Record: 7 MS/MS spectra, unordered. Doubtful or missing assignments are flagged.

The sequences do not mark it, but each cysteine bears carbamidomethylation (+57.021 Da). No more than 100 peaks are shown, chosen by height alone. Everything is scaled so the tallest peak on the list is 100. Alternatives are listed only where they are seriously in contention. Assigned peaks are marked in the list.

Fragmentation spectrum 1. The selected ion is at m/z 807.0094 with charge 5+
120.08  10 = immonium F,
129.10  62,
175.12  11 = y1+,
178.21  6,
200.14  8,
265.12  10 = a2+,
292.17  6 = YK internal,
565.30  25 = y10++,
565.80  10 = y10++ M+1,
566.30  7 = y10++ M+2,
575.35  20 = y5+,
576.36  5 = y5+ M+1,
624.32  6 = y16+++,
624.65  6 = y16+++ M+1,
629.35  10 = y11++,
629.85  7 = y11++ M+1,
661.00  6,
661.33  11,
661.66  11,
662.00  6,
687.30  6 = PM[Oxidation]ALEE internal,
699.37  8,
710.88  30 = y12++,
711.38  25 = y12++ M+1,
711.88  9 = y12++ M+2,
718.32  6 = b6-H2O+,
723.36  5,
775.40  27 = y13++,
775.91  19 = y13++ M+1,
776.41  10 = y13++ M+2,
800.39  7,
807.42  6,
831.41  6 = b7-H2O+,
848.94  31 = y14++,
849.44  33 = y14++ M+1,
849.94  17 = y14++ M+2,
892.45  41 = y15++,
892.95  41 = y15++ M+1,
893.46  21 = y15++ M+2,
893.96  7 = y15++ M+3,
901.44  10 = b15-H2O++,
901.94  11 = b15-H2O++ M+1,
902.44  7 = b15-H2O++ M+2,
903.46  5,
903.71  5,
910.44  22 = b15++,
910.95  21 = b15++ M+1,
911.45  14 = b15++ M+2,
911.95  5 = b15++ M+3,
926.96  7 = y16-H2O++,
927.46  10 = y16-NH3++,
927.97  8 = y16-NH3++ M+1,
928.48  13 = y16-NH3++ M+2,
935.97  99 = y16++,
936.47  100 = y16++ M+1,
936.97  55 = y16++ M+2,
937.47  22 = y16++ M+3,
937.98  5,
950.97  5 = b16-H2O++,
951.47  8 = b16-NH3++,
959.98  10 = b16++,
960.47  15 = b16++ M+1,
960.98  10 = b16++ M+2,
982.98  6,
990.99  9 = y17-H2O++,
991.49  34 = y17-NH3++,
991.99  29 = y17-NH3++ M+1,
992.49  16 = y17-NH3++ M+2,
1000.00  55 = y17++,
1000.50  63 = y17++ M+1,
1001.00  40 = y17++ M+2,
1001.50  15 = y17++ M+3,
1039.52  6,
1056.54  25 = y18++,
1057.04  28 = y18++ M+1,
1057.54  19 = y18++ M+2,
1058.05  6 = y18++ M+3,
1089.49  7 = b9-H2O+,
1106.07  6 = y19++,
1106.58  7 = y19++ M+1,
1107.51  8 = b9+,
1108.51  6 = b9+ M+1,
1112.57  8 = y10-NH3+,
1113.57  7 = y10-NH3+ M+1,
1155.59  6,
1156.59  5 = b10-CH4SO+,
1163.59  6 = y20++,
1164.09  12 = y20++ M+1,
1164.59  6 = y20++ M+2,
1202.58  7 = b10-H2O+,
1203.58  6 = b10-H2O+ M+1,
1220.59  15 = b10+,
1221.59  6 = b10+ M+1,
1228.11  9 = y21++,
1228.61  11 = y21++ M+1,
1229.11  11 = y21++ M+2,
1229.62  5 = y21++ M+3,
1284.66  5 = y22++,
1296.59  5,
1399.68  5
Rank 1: EYKPM[Oxidation]ALEEIKNIEDVLQSSFEYKPERGDSITVR isolated at M+1, probability 90%
Calculated mass: 4029.0041 Da; Residues whose order the peaks leave open: E1-E9, K11-N12, P25-D29, S30-V33

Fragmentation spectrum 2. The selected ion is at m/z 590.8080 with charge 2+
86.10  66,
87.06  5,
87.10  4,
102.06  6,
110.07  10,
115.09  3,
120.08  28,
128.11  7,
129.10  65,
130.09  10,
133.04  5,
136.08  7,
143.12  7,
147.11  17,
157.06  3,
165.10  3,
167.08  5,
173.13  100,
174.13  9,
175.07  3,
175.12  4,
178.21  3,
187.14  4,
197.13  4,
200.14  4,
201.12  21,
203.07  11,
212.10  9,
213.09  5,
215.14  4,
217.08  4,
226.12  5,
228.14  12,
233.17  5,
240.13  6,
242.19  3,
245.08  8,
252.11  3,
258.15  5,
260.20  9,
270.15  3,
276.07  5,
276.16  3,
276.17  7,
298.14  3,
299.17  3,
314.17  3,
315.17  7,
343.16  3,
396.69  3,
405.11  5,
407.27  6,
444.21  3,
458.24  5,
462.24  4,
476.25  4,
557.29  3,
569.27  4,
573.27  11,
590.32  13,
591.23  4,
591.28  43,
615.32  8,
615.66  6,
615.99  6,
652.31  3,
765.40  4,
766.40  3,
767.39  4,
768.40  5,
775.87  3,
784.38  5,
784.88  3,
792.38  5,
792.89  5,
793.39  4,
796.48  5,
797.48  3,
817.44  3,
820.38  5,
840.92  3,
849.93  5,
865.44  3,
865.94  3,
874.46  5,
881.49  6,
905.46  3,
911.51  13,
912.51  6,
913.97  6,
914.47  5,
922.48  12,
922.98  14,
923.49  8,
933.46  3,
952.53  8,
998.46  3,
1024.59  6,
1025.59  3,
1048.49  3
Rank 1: unknown

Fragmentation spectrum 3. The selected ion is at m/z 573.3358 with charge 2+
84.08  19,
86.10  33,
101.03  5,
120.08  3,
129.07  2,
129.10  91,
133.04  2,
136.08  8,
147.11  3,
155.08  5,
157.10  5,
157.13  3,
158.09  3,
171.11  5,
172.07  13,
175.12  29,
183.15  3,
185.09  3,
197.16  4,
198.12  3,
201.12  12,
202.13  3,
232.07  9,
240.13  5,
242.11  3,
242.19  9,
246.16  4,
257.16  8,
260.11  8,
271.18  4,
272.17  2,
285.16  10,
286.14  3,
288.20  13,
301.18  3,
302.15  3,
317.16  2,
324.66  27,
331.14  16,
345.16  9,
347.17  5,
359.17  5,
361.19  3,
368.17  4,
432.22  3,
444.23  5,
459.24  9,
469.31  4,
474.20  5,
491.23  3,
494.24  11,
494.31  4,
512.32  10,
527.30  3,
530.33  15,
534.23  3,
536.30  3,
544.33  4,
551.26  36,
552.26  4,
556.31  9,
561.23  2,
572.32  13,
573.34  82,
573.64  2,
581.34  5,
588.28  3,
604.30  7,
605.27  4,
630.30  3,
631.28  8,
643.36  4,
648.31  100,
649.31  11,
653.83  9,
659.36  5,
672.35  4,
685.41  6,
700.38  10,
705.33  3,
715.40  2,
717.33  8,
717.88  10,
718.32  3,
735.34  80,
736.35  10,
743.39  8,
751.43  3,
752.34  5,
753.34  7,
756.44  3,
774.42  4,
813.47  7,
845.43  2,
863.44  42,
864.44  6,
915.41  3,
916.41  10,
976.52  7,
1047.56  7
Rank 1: no peptide assigned

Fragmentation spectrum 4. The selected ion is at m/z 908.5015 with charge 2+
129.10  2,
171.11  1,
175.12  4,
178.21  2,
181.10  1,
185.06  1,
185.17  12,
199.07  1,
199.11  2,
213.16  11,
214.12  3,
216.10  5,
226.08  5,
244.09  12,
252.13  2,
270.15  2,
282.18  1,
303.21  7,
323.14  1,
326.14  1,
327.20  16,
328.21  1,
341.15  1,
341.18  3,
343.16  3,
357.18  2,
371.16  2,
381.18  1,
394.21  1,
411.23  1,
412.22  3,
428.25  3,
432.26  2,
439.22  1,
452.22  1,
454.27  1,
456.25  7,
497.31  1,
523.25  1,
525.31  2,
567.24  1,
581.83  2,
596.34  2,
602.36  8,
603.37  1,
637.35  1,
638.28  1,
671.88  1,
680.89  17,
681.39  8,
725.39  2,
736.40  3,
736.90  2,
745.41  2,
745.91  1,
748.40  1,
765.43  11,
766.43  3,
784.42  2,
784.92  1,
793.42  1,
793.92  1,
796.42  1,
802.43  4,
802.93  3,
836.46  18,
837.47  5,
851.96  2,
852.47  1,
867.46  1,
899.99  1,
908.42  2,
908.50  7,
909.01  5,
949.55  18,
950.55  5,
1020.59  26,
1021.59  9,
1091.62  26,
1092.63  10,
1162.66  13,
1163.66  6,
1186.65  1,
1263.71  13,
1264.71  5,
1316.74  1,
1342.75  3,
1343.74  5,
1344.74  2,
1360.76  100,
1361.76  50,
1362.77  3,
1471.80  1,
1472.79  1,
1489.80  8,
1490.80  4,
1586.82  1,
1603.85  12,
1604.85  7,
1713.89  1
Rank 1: unidentified

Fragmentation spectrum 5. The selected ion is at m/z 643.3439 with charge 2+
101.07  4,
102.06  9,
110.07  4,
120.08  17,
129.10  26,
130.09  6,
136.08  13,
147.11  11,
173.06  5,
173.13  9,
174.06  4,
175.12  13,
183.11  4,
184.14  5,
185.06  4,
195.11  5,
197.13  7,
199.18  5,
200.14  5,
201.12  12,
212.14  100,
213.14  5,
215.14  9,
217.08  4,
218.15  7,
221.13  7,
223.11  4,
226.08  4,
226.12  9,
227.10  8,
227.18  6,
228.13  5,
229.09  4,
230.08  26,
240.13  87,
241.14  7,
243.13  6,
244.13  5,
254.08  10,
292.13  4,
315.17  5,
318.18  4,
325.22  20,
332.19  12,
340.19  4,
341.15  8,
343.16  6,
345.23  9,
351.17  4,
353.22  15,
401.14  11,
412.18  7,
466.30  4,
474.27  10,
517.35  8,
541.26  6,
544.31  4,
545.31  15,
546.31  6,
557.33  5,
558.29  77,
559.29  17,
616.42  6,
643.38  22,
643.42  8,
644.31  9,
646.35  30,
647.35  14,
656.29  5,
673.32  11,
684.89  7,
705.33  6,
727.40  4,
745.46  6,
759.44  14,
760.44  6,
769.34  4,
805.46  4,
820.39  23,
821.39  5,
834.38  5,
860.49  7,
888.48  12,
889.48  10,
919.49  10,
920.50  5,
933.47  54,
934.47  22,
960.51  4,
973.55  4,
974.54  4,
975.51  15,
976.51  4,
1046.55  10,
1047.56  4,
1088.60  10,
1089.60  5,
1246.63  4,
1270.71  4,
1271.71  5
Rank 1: unassigned

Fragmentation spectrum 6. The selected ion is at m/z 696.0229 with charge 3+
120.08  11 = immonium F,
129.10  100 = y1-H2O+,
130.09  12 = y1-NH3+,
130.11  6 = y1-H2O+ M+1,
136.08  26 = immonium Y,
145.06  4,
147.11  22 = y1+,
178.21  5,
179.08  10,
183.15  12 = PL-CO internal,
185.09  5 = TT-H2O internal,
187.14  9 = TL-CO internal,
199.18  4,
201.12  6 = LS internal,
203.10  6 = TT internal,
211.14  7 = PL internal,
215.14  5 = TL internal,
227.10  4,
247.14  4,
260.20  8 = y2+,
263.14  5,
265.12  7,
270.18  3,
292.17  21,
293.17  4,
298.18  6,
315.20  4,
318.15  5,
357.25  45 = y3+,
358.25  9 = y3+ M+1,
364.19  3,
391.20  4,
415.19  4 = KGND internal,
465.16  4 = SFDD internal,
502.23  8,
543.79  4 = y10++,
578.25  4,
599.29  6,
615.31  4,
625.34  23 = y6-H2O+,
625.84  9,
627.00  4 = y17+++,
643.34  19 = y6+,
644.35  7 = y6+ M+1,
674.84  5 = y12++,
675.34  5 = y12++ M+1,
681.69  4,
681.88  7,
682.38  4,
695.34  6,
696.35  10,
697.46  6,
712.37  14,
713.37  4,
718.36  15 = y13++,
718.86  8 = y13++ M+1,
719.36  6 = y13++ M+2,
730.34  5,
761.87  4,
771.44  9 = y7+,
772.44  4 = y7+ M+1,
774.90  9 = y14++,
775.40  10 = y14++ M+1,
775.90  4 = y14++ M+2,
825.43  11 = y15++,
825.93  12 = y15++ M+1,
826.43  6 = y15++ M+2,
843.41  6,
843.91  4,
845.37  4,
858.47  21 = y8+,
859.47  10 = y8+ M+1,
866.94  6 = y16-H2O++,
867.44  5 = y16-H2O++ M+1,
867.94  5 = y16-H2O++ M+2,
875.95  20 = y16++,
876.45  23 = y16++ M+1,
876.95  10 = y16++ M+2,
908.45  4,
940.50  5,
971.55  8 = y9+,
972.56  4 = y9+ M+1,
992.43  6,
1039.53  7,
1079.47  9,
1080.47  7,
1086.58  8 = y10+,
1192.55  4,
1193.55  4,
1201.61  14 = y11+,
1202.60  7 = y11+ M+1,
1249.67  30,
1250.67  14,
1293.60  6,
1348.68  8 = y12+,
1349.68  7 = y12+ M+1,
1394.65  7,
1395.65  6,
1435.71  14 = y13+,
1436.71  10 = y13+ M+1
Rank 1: [Acetyl]-YKTTLSFDDLSKGNDPLK isolated at M+2, probability 99%
Calculated mass: 2083.0474 Da; Residues whose order the peaks leave open: G13-D15

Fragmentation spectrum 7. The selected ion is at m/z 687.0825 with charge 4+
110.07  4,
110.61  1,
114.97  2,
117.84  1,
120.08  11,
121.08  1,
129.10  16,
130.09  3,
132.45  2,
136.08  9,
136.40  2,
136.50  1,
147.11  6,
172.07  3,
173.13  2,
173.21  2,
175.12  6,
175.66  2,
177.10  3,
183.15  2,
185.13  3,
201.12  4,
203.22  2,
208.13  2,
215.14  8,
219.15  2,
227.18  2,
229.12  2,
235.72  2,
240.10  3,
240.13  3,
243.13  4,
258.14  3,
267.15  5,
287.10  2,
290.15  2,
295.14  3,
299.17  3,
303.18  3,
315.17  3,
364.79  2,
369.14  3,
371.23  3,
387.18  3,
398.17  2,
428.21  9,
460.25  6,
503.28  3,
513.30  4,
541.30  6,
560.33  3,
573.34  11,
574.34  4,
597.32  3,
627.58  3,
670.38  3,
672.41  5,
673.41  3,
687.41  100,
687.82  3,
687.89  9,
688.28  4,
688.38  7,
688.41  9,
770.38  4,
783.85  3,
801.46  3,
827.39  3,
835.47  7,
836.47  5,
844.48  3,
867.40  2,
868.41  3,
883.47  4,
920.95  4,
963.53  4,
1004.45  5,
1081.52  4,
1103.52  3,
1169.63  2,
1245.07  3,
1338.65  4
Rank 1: none found

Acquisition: Species sampled: Borreliella burgdorferi. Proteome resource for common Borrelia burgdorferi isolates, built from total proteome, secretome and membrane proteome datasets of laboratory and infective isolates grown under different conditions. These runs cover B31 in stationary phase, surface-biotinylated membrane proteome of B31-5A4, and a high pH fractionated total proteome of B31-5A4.